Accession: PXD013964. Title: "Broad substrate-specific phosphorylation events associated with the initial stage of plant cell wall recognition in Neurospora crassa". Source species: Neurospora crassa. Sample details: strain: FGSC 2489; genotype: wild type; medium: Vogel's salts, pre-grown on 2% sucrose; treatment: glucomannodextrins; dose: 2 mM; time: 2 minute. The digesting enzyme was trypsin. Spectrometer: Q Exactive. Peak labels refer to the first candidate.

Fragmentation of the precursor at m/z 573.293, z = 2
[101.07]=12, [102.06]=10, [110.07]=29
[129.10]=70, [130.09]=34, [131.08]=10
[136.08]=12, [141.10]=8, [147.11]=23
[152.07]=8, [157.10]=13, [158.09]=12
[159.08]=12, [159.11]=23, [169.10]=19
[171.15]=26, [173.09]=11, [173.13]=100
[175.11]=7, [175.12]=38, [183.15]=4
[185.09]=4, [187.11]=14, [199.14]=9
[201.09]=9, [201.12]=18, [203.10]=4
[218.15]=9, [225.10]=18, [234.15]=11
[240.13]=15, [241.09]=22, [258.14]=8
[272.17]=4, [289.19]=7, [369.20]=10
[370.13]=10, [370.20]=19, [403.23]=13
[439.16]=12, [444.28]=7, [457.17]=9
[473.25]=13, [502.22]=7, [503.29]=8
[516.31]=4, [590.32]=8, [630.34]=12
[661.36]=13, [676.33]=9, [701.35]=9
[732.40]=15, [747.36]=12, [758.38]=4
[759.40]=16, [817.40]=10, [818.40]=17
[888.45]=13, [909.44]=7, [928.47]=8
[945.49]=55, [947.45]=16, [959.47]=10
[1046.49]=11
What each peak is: y1 +K at 147.11, y2 +A at 218.15, y3 +A at 289.19, y4 +N at 403.23, y5 +L at 516.31, y7 +EN at 759.40, y8 +E at 888.45, y9 +A at 959.47, b2 +VS at 187.11, b3 +A at 258.14, y1-H2O at 129.10, y1-NH3 at 130.09, y2-NH3 at 201.12, b2-H2O at 169.10, b3-H2O at 240.13, a2 at 159.11, immonium E at 102.06
Putative IDs:
- VSAEENLNAAK (99%)
Mods: none
Molecular formula: C47H80N14O19
Theoretical neutral mass: 1144.5724 Da
Cleavages seen: 8 of 10
Precursor neutral mass: 1144.571 Da
Stretches of unproven order: V1-S2, E5-N6